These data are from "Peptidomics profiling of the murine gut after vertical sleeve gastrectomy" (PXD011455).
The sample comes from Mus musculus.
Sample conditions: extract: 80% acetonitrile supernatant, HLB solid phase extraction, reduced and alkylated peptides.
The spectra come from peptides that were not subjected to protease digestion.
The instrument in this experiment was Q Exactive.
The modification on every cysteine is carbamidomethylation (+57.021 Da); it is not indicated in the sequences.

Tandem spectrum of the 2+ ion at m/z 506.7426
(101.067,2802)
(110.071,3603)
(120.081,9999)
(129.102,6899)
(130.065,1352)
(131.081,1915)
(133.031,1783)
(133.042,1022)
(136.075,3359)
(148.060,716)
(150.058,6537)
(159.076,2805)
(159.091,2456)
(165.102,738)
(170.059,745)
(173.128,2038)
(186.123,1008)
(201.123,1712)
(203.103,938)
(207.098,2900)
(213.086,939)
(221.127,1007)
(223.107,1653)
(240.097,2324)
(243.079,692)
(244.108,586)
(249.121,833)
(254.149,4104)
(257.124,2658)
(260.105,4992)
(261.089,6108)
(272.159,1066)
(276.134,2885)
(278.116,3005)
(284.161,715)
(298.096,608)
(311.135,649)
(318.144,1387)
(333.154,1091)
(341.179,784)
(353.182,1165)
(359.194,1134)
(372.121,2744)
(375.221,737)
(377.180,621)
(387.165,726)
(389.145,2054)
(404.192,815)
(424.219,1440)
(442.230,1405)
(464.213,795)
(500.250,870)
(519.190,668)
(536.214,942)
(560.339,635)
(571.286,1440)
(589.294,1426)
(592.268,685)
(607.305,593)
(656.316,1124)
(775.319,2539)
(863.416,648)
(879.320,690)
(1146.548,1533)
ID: ASLSTFQQM
ID confidence: 0.99
Mods: none; Molecular formula: C43H69N11O15S; Mass error: +1.1 ppm; Matched intensity: 43%; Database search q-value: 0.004; Residues the ladder does not order: A1-S2, T5-F6
Fragment assignments:
(101.067,2802) = unknown
(110.071,3603) = unknown
(120.081,9999) = imm. F
(129.102,6899) = unknown
(130.065,1352) = unknown
(131.081,1915) = a2
(133.031,1783) = unknown
(133.042,1022) = unknown
(136.075,3359) = unknown
(148.060,716) = unknown
(150.058,6537) = y1
(159.076,2805) = b2
(159.091,2456) = unknown
(165.102,738) = unknown
(170.059,745) = unknown
(173.128,2038) = unknown
(186.123,1008) = unknown
(201.123,1712) = unknown
(203.103,938) = unknown
(207.098,2900) = unknown
(213.086,939) = unknown
(221.127,1007) = unknown
(223.107,1653) = unknown
(240.097,2324) = unknown
(243.079,692) = unknown
(244.108,586) = unknown
(249.121,833) = unknown
(254.149,4104) = b3-H2O
(257.124,2658) = unknown
(260.105,4992) = y2-H2O
(261.089,6108) = y2-NH3
(272.159,1066) = b3
(276.134,2885) = unknown
(278.116,3005) = y2
(284.161,715) = unknown
(298.096,608) = unknown
(311.135,649) = unknown
(318.144,1387) = unknown
(333.154,1091) = unknown
(341.179,784) = b4-H2O
(353.182,1165) = unknown
(359.194,1134) = b4
(372.121,2744) = unknown
(375.221,737) = unknown
(377.180,621) = internal TFQ
(387.165,726) = unknown
(389.145,2054) = y3-NH3
(404.192,815) = internal FQQ
(424.219,1440) = unknown
(442.230,1405) = b5-H2O
(464.213,795) = internal STFQ
(500.250,870) = unknown
(519.190,668) = unknown
(536.214,942) = y4-NH3
(560.339,635) = unknown
(571.286,1440) = unknown
(589.294,1426) = b6-H2O
(592.268,685) = unknown
(607.305,593) = b6
(656.316,1124) = unknown
(775.319,2539) = unknown
(863.416,648) = b8
(879.320,690) = unknown
(1146.548,1533) = unknown